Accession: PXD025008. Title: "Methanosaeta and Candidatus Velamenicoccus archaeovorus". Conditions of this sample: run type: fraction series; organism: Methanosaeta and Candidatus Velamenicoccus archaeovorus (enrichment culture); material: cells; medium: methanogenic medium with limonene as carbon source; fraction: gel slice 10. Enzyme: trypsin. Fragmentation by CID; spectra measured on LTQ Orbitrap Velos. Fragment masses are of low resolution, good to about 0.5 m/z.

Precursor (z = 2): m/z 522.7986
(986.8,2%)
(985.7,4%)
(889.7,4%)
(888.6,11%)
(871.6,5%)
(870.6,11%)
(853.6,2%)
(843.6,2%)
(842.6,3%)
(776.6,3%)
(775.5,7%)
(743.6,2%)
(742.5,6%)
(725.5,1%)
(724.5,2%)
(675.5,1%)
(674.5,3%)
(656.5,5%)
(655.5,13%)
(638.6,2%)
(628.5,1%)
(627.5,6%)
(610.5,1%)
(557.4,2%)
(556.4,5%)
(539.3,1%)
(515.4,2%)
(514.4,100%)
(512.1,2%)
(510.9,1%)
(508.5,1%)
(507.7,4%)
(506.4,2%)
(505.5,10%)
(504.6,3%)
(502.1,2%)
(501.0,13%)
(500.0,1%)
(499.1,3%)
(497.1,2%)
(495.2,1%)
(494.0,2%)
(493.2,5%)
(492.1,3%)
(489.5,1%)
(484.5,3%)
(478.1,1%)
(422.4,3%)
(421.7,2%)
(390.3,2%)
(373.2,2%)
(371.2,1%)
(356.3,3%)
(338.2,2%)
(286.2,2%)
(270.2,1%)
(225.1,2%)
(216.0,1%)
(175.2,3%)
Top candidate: RLTGQVSQR
P(correct): 99%
Modified residues: none | Chemical formula: C42H77N17O14 | Explained intensity: 29% | Cleavages seen: 7 of 8 | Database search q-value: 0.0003 | Measured neutral mass: 1043.583 Da | Residues whose order the peaks leave open: G4-Q5
Annotation: y(1) = 175.2 | y(3)-NH3 = 373.2 | y(3) = 390.3 | b(5) = 556.4 | b(5) isotope = 557.4 | a(6) = 627.5 | b(6) = 655.5 | y(6) = 674.5 | y(6) isotope = 675.5 | b(7) = 742.5 | b(7) isotope = 743.6 | y(7) = 775.5 | y(7) isotope = 776.6 | a(8) = 842.6 | b(8) = 870.6 | y(8) = 888.6 | y(8) isotope = 889.7